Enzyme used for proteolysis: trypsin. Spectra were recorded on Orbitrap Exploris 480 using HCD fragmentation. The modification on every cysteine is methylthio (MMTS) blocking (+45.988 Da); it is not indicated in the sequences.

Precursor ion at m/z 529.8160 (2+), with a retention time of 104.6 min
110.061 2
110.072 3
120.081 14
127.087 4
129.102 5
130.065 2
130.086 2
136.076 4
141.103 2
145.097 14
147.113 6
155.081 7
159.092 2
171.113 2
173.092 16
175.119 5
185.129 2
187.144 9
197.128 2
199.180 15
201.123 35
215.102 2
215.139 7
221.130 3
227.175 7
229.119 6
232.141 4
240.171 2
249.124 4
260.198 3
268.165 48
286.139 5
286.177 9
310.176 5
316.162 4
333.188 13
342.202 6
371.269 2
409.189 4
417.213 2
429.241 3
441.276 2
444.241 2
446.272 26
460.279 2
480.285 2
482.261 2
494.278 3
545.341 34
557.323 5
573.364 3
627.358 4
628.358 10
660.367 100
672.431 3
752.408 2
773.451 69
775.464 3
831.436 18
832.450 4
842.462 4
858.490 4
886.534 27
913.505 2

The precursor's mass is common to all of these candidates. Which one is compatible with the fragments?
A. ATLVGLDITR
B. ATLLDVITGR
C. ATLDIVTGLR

B = ATLLDVITGR. Count the b and y ions that match: 5 for A, 10 for B and 7 for C.

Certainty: almost certain
Annotation: 175.119 = y1 +R, 232.141 = y2 +G, 333.188 = y3 +T, 446.272 = y4 +I, 545.341 = y5 +V, 660.367 = y6 +D, 773.451 = y7 +L, 886.534 = y8 +L, 173.092 = b2 +AT, 286.177 = b3 +L, 316.162 = y3-17, 155.081 = b2-18, 268.165 = b3-18, 145.097 = a2, 187.144 = internal-TL-28, 197.128 = internal-TL-18, 199.180 = internal-LL-28, 201.123 = internal-LD-28, 215.102 = internal-DV, 215.139 = internal-TL, 227.175 = internal-LL, 229.119 = internal-LD, 342.202 = internal-LLD